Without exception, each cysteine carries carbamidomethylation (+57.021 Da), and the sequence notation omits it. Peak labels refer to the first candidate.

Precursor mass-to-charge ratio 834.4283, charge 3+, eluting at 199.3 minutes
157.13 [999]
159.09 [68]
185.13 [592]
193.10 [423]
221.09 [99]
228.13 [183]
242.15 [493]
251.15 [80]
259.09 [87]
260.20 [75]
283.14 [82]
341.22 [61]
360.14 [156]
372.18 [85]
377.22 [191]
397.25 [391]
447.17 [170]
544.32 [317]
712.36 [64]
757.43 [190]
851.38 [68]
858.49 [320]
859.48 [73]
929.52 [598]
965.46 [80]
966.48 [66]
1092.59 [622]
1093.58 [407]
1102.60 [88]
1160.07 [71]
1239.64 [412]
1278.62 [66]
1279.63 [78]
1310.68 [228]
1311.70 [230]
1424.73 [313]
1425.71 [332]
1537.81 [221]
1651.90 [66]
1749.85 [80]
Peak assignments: {"157.13": "a2", "1092.59": "y9", "929.52": "y8", "185.13": "b2", "242.15": "b3", "193.10": "internal GY-CO", "1239.64": "y10", "397.25": "y3", "858.49": "y7", "544.32": "y4", "1424.73": "y12", "1310.68": "y11", "1537.81": "y13", "757.43": "y6", "228.13": "internal LN", "447.17": "internal STEE", "360.14": "internal TEE", "221.09": "internal GY", "259.09": "internal EE", "372.18": "internal EEI", "251.15": "internal HI", "260.20": "y2", "851.38": "b8", "341.22": "internal ILN"}
Sequence: ALGYSTEEILNAFYATNVFHIK
Confidence: almost certain, 99%
Alternative assignments: none
PTMs: none | Error: -0.3 ppm | Matched intensity: 78% | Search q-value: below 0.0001 | Protein: DNA-directed RNA polymerase subunit beta (rpoB, Q51561) | Location: 216-237 | Taxon: Pseudomonas aeruginosa | Residues whose order the peaks leave open: A1-L2, Y4-E8, N17-V18, I21-K22

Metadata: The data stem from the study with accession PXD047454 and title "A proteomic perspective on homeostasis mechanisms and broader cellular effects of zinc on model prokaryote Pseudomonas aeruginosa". Organism(s): Pseudomonas aeruginosa PAO1. Experimental condition: material: cells; medium: M9 minimal medium; time: 16 h (mid-log phase). Peptides were generated by digestion with trypsin. The spectra were recorded on Q Exactive.